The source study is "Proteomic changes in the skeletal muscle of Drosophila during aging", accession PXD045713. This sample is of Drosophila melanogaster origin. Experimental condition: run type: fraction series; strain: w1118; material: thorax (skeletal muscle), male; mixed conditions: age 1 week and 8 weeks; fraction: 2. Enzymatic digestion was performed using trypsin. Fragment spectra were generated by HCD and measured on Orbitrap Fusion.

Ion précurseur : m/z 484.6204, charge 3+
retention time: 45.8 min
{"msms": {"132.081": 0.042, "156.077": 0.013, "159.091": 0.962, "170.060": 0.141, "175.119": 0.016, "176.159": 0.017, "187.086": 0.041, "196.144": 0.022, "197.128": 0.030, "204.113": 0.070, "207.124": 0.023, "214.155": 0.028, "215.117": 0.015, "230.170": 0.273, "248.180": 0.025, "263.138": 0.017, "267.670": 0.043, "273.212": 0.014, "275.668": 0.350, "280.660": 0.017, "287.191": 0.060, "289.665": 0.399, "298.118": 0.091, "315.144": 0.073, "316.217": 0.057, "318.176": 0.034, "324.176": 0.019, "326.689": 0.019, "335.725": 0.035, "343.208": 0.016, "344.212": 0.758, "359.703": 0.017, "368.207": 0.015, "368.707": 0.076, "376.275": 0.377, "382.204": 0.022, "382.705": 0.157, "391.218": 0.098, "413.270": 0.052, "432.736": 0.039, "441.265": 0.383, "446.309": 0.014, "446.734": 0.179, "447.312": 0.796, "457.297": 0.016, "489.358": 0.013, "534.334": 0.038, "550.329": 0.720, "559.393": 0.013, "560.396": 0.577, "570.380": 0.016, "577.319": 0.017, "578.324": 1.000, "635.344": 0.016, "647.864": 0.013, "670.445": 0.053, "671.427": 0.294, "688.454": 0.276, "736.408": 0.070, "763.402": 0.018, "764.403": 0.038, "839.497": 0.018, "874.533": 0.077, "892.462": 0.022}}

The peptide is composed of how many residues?
9 residues in total.

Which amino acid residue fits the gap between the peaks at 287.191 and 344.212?
The gap amounts to 57.021; the matching residue is glycine (G) at residue mass 57.021.

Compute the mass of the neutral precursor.
1450.839 Da. Working: subtract the proton mass 1.00728 from the m/z, then multiply by 3.

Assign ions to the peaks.
y1 +K(+229.16) at 376.275; y2 +A at 447.312; y3 +I at 560.396; y4 +Q at 688.454; y5 +W at 874.533; b1 +(+229.16)-G at 287.191; b2 +G at 344.212; b3 +P at 441.265; b4 +H at 578.324; b4^2 at 289.665; b5 +W at 764.403; b5^2 at 382.705; b6 +Q at 892.462; b6^2 at 446.734; y4-H2O at 670.445; y4-NH3 at 671.427; b4-H2O^2 at 280.660; a2 at 316.217; a3 at 413.270; a4 at 550.329; a5 at 736.408; internal WQ at 315.144; Imm-W at 159.091; whole tag at 230.170

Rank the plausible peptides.
(+229.16)-GGPHWQIAK(+229.16)
Certainty: 99%